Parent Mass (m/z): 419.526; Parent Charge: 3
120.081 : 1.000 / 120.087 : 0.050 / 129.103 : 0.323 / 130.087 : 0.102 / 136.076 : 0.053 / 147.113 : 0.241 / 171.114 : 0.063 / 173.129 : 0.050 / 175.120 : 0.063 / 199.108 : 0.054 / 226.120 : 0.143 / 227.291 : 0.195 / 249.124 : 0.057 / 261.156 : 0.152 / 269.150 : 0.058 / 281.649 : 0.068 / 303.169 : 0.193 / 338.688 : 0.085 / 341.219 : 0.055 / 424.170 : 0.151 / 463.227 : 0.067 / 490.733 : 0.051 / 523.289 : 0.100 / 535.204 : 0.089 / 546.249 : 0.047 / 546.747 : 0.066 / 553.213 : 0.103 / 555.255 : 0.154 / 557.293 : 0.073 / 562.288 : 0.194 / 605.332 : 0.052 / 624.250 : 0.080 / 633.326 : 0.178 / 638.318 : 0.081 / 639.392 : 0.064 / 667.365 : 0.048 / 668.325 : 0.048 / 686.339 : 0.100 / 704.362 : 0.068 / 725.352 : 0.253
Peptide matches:
1) FEC[+45.9877]VVANAETK	98%
PTMs: methylthio (MMTS) blocking on C3 | Matched intensity: 52% | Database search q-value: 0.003 | Protein match: Carbon catabolite repressor protein 4 homolog 2 (CCR4-2, Q9M2F8) | Protein positions: 192-202 | Residues whose order the peaks leave open: C3-V5, N7-T10
Interpreted peaks: 120.081 F immonium, 129.103 y1-H2O, 130.087 y1-NH3, 147.113 y1, 171.114 int(VA), 249.124 a2, 281.649 y5^2, 490.733 y9^2, 546.249 y10-H2O^2, 546.747 y10-NH3^2, 555.255 y10^2, 562.288 y5, 624.250 b5, 633.326 y6

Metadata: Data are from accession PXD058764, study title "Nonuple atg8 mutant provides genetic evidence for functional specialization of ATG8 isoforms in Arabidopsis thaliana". Biological source: Arabidopsis thaliana. The protease used was trypsin. Tandem mass spectra were obtained on Orbitrap Exploris 480 by means of HCD fragmentation.